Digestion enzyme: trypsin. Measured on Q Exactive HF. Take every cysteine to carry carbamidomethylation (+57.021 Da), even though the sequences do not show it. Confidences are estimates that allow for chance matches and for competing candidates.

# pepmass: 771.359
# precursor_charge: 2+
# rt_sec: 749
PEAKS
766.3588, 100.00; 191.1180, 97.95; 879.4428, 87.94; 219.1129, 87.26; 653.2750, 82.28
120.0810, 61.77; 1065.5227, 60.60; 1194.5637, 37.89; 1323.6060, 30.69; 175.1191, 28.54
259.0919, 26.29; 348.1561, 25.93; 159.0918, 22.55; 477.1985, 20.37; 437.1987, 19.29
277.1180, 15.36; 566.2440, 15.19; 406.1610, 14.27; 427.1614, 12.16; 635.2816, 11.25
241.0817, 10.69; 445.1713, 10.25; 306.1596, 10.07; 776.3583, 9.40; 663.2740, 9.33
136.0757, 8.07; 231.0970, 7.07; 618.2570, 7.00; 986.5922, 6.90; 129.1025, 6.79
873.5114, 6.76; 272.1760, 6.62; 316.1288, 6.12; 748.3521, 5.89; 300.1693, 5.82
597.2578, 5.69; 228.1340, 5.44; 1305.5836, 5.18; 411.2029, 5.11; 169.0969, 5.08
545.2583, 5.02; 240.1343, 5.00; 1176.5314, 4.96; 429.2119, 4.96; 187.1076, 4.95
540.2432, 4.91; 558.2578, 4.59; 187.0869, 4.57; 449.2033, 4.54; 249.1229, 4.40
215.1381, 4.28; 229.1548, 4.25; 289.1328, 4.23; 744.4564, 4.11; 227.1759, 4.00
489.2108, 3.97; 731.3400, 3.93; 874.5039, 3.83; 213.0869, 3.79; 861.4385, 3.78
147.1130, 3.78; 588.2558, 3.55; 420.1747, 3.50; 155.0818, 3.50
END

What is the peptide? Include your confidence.
AFEEWLLSEMMR - high

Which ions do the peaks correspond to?
y1 +R at 175.1191, y2 +M at 306.1596, y3 +M at 437.1987, y4 +E at 566.2440, y5 +S at 653.2750, y6 +L at 766.3588, y7 +L at 879.4428, y8 +W at 1065.5227, y9 +E at 1194.5637, y10 +E at 1323.6060, b2 +AF at 219.1129, b3 +E at 348.1561, b4 +E at 477.1985, b5 +W at 663.2740, b6 +L at 776.3583, y2-NH3 at 289.1328, y3-NH3 at 420.1747, y6-H2O at 748.3521, y7-H2O at 861.4385, a2 at 191.1180, a4 at 449.2033, a5 at 635.2816, int. LL at 227.1759, int. EE-CO at 231.0970, int. EE-H2O at 241.0817, int. FE-CO at 249.1229, int. EE at 259.0919, int. WL-CO at 272.1760, int. FE at 277.1180, int. WL at 300.1693, int. EW at 316.1288, int. FEE at 406.1610, int. EWL-H2O at 411.2029, int. EEW-H2O at 427.1614, int. EWL at 429.2119, int. EEW at 445.1713, int. EEWL at 558.2578, imm F at 120.0810, imm W at 159.0918

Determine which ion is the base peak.
The peak at m/z 766.3588 belongs to y6, i.e. the last 6 residues (LSEMMR), charge 1+.

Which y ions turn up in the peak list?
y1, y2, y3, y4, y5, y6, y7, y8, y9 and y10.

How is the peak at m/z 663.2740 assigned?
m/z 663.2740 is labelled b5, which refers to the first 5 residues (AFEEW), charge 1+.

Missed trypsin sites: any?
Zero missed sites.